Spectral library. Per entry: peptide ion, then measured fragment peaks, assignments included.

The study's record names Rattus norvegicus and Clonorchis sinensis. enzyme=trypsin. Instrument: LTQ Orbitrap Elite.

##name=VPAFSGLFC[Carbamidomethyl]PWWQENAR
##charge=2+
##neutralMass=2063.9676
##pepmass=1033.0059
mass & int & annotation \\
1870.820 & 135 &  \\
1799.802 & 142 &  \\
1798.806 & 83 &  \\
1652.739 & 211 &  \\
1651.735 & 134 &  \\
1564.695 & 128 &  \\
1395.615 & 282 &  \\
1394.602 & 137 &  \\
1393.579 & 106 &  \\
1356.033 & 94 &  \\
1248.535 & 145 &  \\
1247.521 & 118 & y(9) iso1 \\
1246.528 & 96 & y(9) \\
1088.510 & 210 &  \\
1087.524 & 475 &  \\
1086.515 & 282 & y(8) \\
803.375 & 135 & y(6) \\
787.359 & 91 &  \\
617.292 & 100 & y(5) \\
573.304 & 122 & int PAFSGL \\
545.308 & 130 &  \\
489.243 & 154 & y(4) \\
471.227 & 88 & y(4)-H2O \\
460.226 & 219 &  \\
444.169 & 94 & int C[Carbamidomethyl]PW \\
442.210 & 103 &  \\
387.240 & 138 &  \\
387.199 & 87 &  \\
360.202 & 254 & y(3) \\
343.171 & 94 & y(3)-NH3 \\
316.168 & 301 & int PAF \\
313.150 & 134 &  \\
295.142 & 113 &  \\
292.130 & 160 & int FSG \\
284.140 & 230 &  \\
274.118 & 147 & int FSG-H2O \\
269.166 & 93 &  \\
268.168 & 390 & b(3) \\
258.144 & 130 & int SGL \\
256.144 & 178 &  \\
250.154 & 97 & b(3)-H2O \\
246.156 & 175 & y(2) \\
226.118 & 87 &  \\
201.122 & 97 &  \\
199.108 & 110 &  \\
197.130 & 700 & b(2) \\
186.123 & 121 &  \\
186.087 & 183 &  \\
181.097 & 130 &  \\
175.120 & 545 & y(1) \\
169.135 & 405 & a(2) \\
169.098 & 999 &  \\
166.061 & 87 &  \\
159.093 & 364 & immonium W \\
158.092 & 125 & y(1)-NH3 \\
155.081 & 96 &  \\
143.118 & 84 &  \\
141.103 & 588 &  \\
136.076 & 279 &  \\
129.102 & 128 &  \\
120.081 & 700 & immonium F \\
112.087 & 95 & immonium R-NH3 \\
110.072 & 341 &  \\
101.071 & 115 & immonium Q \\
Confidence: confident